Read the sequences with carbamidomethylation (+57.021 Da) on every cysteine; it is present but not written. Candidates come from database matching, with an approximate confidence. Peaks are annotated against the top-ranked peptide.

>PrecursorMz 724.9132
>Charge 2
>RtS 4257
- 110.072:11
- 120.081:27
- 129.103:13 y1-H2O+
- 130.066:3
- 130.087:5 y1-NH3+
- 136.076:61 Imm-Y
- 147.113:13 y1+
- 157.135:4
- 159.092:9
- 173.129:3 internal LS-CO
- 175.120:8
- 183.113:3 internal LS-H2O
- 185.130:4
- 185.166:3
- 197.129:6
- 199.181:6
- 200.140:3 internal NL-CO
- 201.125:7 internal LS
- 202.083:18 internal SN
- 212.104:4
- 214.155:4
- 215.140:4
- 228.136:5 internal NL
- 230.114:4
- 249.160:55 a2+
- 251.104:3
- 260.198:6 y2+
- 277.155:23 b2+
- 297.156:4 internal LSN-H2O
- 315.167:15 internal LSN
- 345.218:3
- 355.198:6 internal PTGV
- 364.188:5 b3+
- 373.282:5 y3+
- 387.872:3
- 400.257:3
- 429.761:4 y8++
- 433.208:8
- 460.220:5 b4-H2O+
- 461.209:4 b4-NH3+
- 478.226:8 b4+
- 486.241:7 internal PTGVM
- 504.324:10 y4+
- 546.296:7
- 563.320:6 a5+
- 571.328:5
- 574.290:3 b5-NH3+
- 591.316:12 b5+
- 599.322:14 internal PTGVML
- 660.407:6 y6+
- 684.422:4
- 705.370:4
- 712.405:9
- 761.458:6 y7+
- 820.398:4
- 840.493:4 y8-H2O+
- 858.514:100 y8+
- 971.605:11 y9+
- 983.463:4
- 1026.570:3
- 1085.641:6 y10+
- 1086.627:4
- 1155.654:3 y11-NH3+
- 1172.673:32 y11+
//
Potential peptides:
#1 YLSNLPTGVMLLK, 99%
PTMs: none; Calculated monoisotopic mass: 1447.8109 Da; Error: +0.7 ppm; Backbone bonds with an ion: 10 of 12; Protein: Neurobeachin (lrba, A0A8M3AI36); Organism: Danio rerio; Precursor neutral mass: 1447.812 Da

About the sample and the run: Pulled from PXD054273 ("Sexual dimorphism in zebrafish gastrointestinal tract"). Source organism: Danio rerio. Sample conditions: material: gastrointestinal tract. Digestion: trypsin. For these measurements the instrument was Q Exactive HF and fragmentation was done by HCD.